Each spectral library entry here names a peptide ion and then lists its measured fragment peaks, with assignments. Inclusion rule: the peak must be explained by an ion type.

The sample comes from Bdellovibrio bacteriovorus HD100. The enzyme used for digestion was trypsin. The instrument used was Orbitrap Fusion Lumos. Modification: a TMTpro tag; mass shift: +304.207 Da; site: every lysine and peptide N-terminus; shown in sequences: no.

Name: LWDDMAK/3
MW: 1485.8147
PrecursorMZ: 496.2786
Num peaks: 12
302.112 2 internal WD
305.213 10 intact tag
390.303 5 a_1
417.139 3 internal WDD
418.297 35 b_1
451.318 100 y_1
522.356 45 y_2
604.379 5 b_2
653.398 3 y_3
719.401 13 b_3
834.429 50 b_4
965.471 3 b_5
Confidence in the match: 98%

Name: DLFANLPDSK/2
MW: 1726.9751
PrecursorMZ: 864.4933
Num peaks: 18
305.214 15 intact tag
420.241 45 b_1
451.319 10 y_1
505.328 7 a_2
533.325 31 b_2
538.350 47 y_2
652.398 10 a_3
680.392 34 b_3
750.430 100 y_4
855.493 6 precursor-18^2+
855.978 7 precursor-17^2+
950.558 18 a_6
977.553 11 y_6
978.556 57 b_6
1048.593 15 y_7
1190.635 13 b_8
1195.664 11 y_8
1308.749 13 y_9
Confidence in the match: 99%

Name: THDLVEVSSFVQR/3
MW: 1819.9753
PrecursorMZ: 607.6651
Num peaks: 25
110.071 5 immonium H
175.118 5 y_1
201.123 3 internal DL-28
229.118 2 internal DL
272.164 16 b_2^2+
303.176 2 y_2
305.214 2 intact tag
329.677 100 b_3^2+
386.219 34 b_4^2+
402.246 2 y_3
406.262 10 b_1
435.753 7 b_5^2+
500.274 6 b_6^2+
543.321 3 b_2
549.312 3 y_4
636.347 7 y_5
658.348 13 b_3
723.378 19 y_6
771.432 4 b_4
822.446 16 y_7
933.479 3 y_8-18
951.487 22 y_8
1050.552 9 y_9
1163.642 2 y_10
1278.674 1 y_11
Confidence in the match: 99%